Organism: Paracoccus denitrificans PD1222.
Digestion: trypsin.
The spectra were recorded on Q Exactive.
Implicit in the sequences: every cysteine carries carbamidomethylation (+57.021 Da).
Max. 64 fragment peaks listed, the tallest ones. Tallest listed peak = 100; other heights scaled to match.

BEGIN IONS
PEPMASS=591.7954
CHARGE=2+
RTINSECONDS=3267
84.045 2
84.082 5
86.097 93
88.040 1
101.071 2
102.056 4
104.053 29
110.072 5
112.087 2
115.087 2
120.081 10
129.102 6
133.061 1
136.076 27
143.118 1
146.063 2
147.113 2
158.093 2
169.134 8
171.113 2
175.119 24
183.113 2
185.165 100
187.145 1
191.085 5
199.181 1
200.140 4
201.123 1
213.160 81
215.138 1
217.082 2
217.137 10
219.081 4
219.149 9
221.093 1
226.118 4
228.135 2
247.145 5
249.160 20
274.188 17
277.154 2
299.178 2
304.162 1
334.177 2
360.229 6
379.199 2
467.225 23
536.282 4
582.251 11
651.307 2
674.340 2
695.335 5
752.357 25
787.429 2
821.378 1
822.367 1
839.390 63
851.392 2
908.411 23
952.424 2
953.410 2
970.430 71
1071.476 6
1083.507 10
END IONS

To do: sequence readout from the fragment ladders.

Precursor record: m/z 591.7954 | charge 2+ | neutral mass 1181.576 Da.

In the y series, reading runs from the C-terminus and begins at water plus a proton (19.018):
y1 175.119: +156.101 = R
y2 304.162: +129.043 = E
y3 467.225: +163.063 = Y
y4 582.251: +115.026 = D
y5 695.335: +113.084 = L/I
y6 752.357: +57.022 = G
y7 839.390: +87.033 = S
y8 970.430: +131.040 = M
y9 1083.507: +113.077 = L/I
Whole peptide (MH+) minus the last y ion: 99.08 = V

Matched peptide: VLMSGLDYER. Calculated mass: 1181.575 Da. The steps do not tell L from I, so the letters chosen there are not shown by the ladders.

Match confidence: 99%
Fragment assignments: 185.165 is a2, 86.097 is L/I immonium, 213.160 is b2, 970.430 is y8, 839.390 is y7, 104.053 is M immonium, 136.076 is Y immonium, 752.357 is y6, 175.119 is y1, 467.225 is y3, 582.251 is y4, 1083.507 is y9, 695.335 is y5, 191.085 is MS-28 internal, 219.081 is MS internal, 102.056 is E immonium, 158.093 is y1-17, 171.113 is GL internal, 952.424 is y8-18, 953.410 is y8-17, 84.045 is E-18 immonium, 112.087 is R-17 immonium, 822.367 is y7-17, 304.162 is y2, 143.118 is GL-28 internal, 88.040 is D immonium, 821.378 is y7-18
Likely interfering peptide: IYGAEDFDVR (2+, m/z 592.78): 274.188 is y2, 277.154 is b2, 334.177 is b3, 536.282 is y4, 651.307 is y5, 851.392 is y7, 908.411 is y8, 1071.476 is y9